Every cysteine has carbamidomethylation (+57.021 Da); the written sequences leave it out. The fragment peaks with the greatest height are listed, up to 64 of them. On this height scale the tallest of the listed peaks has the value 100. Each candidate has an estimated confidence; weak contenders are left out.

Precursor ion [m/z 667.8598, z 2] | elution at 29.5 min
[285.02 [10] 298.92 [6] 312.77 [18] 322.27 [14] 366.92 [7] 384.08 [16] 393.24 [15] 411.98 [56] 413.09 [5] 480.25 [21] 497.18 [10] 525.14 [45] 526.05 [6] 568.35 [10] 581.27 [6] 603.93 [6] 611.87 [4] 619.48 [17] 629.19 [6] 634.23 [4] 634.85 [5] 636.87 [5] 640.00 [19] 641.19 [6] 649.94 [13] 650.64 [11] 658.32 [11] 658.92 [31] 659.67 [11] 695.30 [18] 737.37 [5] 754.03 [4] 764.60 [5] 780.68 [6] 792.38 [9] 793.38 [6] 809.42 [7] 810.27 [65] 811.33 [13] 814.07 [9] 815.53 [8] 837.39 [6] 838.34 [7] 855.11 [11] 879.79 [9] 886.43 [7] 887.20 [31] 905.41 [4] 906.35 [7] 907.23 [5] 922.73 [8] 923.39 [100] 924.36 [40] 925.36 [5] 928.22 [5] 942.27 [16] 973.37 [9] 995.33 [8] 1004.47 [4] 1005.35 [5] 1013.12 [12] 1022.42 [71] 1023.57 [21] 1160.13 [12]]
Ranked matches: {"AGAIVIDNTSAFR": "99%"}
Modified residues: none | Elemental formula: C58H95N17O19 | Calculated monoisotopic mass: 1333.6990 Da | Precursor error: +4.5 ppm | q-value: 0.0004 | From protein: Aspartate-semialdehyde dehydrogenase (asd, A0A2T5IRF1) | Protein positions: 89-101 | Species: Trichococcus patagoniensis | Measured neutral mass: 1333.705 Da | Residues the ladder does not order: A1-G2, F12-R13
Explained peaks:
y2	322.27
y3	393.24
y4	480.25
y5	581.27
y6	695.30
y7	810.27
y8	923.39
y9	1022.42
y10++	568.35
y11++	603.93
b5	411.98
b6	525.14
b7	640.00
b9	855.11
b10	942.27
y8-H2O	905.41
y8-NH3	906.35
y9-H2O	1004.47
y9-NH3	1005.35
b8-NH3	737.37
b9-H2O	837.39
b9-NH3	838.34
b11-H2O	995.33
a4	285.02
a5	384.08
a6	497.18
parent-H2O++	658.92
b5 13C	413.09
b6 13C	526.05
b7 13C	641.19
y7 13C	811.33
y8-NH3 13C	907.23
y8 13C	924.36
y9 13C	1023.57

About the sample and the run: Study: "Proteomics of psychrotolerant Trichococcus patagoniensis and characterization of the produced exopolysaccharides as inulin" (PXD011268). The sample comes from Trichococcus patagoniensis. Cells lysed by French press; 40 µg protein run briefly on SDS gel, Coomassie stained, reduced and carbamidomethylated, cut into 4 slices, in-gel trypsin digestion; nanoLC–LTQ-Orbitrap XL MS/MS. Recorded for this sample: strain: DSM 18806T; material: cells; treatment: growth at 30 °C; extract: French press lysate, in-gel tryptic digest; fraction: gel slice b. The digestion used trypsin. Acquired with CID fragmentation. Fragment masses are of low resolution, good to about 0.5 m/z.